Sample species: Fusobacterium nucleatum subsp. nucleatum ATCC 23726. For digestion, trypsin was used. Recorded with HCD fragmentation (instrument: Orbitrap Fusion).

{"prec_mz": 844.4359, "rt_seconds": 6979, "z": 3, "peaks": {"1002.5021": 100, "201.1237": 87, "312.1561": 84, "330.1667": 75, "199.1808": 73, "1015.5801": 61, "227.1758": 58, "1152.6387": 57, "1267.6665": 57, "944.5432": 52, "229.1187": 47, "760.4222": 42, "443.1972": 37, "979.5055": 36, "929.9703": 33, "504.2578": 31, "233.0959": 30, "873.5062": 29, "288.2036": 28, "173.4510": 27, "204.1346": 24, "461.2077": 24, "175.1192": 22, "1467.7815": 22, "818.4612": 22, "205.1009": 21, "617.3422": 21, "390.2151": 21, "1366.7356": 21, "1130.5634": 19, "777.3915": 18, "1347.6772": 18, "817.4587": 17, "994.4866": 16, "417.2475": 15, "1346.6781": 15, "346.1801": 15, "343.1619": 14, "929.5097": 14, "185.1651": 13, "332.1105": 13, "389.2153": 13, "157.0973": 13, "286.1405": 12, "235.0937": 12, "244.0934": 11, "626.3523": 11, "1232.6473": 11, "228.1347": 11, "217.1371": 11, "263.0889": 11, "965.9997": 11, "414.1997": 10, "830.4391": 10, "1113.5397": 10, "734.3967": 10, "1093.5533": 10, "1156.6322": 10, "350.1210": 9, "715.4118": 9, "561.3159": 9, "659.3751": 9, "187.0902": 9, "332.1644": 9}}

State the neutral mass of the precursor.
First m/z − 1.00728, then × 3: 2530.286 Da.

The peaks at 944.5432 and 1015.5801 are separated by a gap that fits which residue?
Difference 71.0369, in line with alanine (A) (residue mass 71.0371).

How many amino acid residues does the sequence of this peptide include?
Length: 23 residues.

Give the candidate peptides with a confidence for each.
DITMIVGNGYTVDHAAITLEELR, probability 99%

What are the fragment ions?
- 157.0973: VG internal
- 175.1192: y1
- 201.1237: a2
- 205.1009: TM-CO internal
- 229.1187: b2
- 233.0959: TM internal
- 288.2036: y2
- 312.1561: b3-H2O
- 330.1667: b3
- 346.1801: ITM internal
- 417.2475: y3
- 443.1972: b4-H2O
- 461.2077: b4
- 659.3751: y5
- 734.3967: y13 2+
- 760.4222: y6
- 873.5062: y7
- 929.9703: y17 2+
- 944.5432: y8
- 979.5055: y18 2+
- 1015.5801: y9
- 1113.5397: b21-H2O 2+
- 1152.6387: y10
- 1267.6665: y11
- 1366.7356: y12
- 1467.7815: y13

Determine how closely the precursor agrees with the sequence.
Since the calculated m/z is 844.4319, the error works out to +4.8 ppm.

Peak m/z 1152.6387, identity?
That's y10 at m/z 1152.6387, in other words the last 10 residues (HAAITLEELR), charge 1+.

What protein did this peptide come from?
L-erythro-3,5-diaminohexanoate dehydrogenase (kdd, Q8RHX3), residues 309 to 331.

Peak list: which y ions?
y1, y2, y3, y5, y6, y7, y8, y9, y10, y11, y12, y13, y17 and y18.